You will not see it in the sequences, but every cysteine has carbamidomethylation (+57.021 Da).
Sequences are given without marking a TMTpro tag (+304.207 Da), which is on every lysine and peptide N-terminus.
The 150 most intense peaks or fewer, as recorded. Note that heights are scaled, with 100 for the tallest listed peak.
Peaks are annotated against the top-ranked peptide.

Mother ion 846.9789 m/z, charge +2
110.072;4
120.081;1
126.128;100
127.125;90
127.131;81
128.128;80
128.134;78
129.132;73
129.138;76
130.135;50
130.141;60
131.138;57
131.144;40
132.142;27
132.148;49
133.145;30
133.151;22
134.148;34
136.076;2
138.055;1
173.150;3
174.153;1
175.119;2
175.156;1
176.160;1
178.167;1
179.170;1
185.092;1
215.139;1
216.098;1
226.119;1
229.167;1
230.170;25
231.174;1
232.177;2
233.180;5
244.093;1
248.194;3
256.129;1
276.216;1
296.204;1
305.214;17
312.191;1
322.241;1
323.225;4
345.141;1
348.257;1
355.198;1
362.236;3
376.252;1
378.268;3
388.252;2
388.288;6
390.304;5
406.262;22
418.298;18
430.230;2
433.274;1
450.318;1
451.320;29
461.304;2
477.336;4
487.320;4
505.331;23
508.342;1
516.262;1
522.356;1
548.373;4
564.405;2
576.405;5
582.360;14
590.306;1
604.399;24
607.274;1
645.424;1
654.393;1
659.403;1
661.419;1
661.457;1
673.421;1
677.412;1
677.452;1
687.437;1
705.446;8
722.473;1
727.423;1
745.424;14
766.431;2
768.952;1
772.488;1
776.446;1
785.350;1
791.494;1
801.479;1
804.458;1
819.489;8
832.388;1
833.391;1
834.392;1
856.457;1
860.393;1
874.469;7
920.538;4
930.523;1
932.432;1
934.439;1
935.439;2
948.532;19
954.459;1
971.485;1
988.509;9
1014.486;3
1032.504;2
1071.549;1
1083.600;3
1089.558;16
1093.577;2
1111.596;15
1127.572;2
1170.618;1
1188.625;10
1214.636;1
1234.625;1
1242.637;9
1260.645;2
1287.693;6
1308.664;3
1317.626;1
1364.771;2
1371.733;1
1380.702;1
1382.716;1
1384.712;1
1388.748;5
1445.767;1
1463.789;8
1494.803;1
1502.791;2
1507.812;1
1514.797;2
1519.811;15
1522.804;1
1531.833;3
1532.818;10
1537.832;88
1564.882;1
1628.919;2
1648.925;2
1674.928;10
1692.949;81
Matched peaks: 126.128: reporter ion, 127.125: reporter ion, 127.131: reporter ion, 128.128: reporter ion, 128.134: reporter ion, 129.132: reporter ion, 129.138: reporter ion, 130.135: reporter ion, 130.141: reporter ion, 131.138: reporter ion, 131.144: reporter ion, 132.142: reporter ion, 132.148: reporter ion, 133.145: reporter ion, 133.151: reporter ion, 134.148: reporter ion, 136.076: imm Y, 216.098: internal TN, 244.093: internal NE, 305.214: tag ion, 345.141: internal TNE, 378.268: a1+, 406.262: b1+, 451.320: y1+, 477.336: a2+, 487.320: b2-H2O+, 505.331: b2+, 576.405: a3+, 582.360: y2+, 604.399: b3+, 677.452: a4+, 687.437: b4-H2O+, 705.446: b4+, 745.424: y3+, 791.494: a5+, 801.479: b5-H2O+, 819.489: b5+, 856.457: y4-H2O+, 874.469: y4+, 920.538: a6+, 930.523: b6-H2O+, 948.532: b6+, 971.485: y5-NH3+, 988.509: y5+, 1071.549: y6-H2O+, 1083.600: a7+, 1089.558: y6+, 1093.577: b7-H2O+, 1111.596: b7+, 1170.618: y7-H2O+, 1188.625: y7+, 1214.636: a8+, 1242.637: b8+, 1287.693: y8+, 1692.949: prec+
ID: TVVTNEYMK (high, 99%)
Modifications: only the fixed ones
Mass error: +1.1 ppm
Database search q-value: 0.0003
Residues whose order the peaks leave open: none

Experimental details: Sample source (organism): Python bivittatus. The sample: material: heart ventricle tissue; mixed: pooled feeding timepoints (TMT multiplex). Digestion of the proteins employed trypsin. Spectrometer: Q Exactive HF-X. The peak lists were processed by MaxQuant, which moves fragments of known charge to their 1+ m/z.